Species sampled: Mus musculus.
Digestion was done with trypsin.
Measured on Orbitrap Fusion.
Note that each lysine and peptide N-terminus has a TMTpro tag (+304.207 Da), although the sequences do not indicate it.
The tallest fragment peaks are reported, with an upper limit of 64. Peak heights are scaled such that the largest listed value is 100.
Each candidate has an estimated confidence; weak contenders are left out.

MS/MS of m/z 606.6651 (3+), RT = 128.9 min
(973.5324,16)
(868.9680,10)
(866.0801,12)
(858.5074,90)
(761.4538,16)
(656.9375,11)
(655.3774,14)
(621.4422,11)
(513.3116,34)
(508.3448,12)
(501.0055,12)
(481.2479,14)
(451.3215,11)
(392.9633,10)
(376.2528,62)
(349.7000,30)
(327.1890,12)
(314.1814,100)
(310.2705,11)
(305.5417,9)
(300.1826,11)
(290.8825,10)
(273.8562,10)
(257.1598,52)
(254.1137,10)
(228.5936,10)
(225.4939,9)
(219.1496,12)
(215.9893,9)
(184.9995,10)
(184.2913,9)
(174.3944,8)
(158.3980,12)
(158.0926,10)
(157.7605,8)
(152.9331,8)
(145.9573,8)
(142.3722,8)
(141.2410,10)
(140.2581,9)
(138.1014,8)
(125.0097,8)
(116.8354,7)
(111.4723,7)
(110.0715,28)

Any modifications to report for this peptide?
No modifications to list.

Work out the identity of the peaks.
{"y7": 761.4538, "y8 +P": 858.5074, "y9 +D": 973.5324, "b1 +A": 376.2528, "b2 +H": 513.3116, "b2 2+": 257.1598, "b3 2+ +N": 314.1814, "b4 2+ +A": 349.7000, "y1-NH3": 158.0926, "imm H": 110.0715}

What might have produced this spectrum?
AHNAFDPSSVLLSR (firm)

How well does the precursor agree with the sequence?
From the calculated m/z, 606.6658, an error of -1.2 ppm follows.

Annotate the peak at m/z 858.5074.
The signal at m/z 858.5074 is annotated y8: the last 8 residues (PSSVLLSR), charge 1+.